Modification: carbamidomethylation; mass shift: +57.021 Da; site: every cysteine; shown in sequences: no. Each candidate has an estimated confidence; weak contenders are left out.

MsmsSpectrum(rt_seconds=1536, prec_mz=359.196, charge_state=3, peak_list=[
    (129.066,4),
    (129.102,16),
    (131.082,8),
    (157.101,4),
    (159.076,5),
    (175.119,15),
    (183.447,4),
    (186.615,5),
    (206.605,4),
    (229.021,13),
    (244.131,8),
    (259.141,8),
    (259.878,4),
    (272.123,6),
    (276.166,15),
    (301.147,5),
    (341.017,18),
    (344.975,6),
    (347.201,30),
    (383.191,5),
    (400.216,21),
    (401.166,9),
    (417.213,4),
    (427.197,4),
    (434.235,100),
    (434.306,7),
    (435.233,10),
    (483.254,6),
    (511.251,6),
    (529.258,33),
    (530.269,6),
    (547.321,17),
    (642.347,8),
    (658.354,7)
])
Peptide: KN[Deamidated]GVELSATR (prob. 0.98)
Modifications: deamidation on N2
Calculated monoisotopic mass: 1074.5669 Da
Share of listed intensity explained: 74%
Bonds covered: 8 of 9
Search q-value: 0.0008
Source protein: Neuroplastin (NPTN, Q9Y639)
Protein positions: 186-195
Species: Homo sapiens
Measured neutral mass: 1074.566 Da
Residues the ladder does not order: K1-N2
Interpreted peaks: 175.119 is y1 | 276.166 is y2 | 347.201 is y3 | 434.235 is y4 | 547.321 is y5 | 244.131 is b2 | 301.147 is b3 | 400.216 is b4 | 529.258 is b5 | 642.347 is b6 | 259.141 is y2-17 | 417.213 is y4-17 | 658.354 is y6-18 | 383.191 is b4-17 | 511.251 is b5-18 | 131.082 is int SA-28 | 159.076 is int SA | 272.123 is int N[Deamidated]GV | 401.166 is int N[Deamidated]GVE

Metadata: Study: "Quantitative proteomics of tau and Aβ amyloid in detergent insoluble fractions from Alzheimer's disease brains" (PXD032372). organism=Homo sapiens. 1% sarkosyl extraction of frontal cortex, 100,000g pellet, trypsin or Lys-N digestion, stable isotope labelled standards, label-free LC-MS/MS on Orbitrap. The protease used was Lys-N. Acquired on Orbitrap Eclipse with HCD.